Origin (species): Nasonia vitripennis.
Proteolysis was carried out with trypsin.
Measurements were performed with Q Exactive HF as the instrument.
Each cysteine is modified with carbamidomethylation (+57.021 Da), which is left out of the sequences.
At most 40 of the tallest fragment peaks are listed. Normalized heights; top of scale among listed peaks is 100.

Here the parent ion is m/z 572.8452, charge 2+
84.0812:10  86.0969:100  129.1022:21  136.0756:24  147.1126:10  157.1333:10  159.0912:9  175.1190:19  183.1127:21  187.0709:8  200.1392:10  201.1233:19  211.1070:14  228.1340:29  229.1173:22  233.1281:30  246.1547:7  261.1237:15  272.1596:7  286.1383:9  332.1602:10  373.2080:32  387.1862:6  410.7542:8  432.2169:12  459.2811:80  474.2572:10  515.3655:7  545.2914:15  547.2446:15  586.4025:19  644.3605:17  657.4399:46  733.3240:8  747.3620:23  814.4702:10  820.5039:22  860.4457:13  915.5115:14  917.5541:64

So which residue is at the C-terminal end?
That is arginine (R).

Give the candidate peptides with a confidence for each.
  LNPYAAVLKR: 0.99

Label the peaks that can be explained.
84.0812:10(K-NH3 immonium)  86.0969:100(L/I immonium)  129.1022:21(?)  136.0756:24(Y immonium)  147.1126:10(?)  157.1333:10(?)  159.0912:9(?)  175.1190:19(y1)  183.1127:21(?)  187.0709:8(?)  200.1392:10(a2)  201.1233:19(?)  211.1070:14(b2-NH3)  228.1340:29(b2)  229.1173:22(?)  233.1281:30(int(PY-CO))  246.1547:7(?)  261.1237:15(int(PY))  272.1596:7(?)  286.1383:9(?)  332.1602:10(int(PYA))  373.2080:32(?)  387.1862:6(?)  410.7542:8(y7++)  432.2169:12(?)  459.2811:80(y8++)  474.2572:10(?)  515.3655:7(y4)  545.2914:15(?)  547.2446:15(?)  586.4025:19(y5)  644.3605:17(?)  657.4399:46(y6)  733.3240:8(?)  747.3620:23(?)  814.4702:10(?)  820.5039:22(y7)  860.4457:13(?)  915.5115:14(?)  917.5541:64(y8)
Probably co-isolated: LDTGLVATPEK, 2+, precursor 572.32. Ions: y1 147.1126, b2 229.1173, y3 373.2080, b4 387.1862, y4 474.2572, y5 545.2914, y6 644.3605, y8 814.4702, y9 915.5115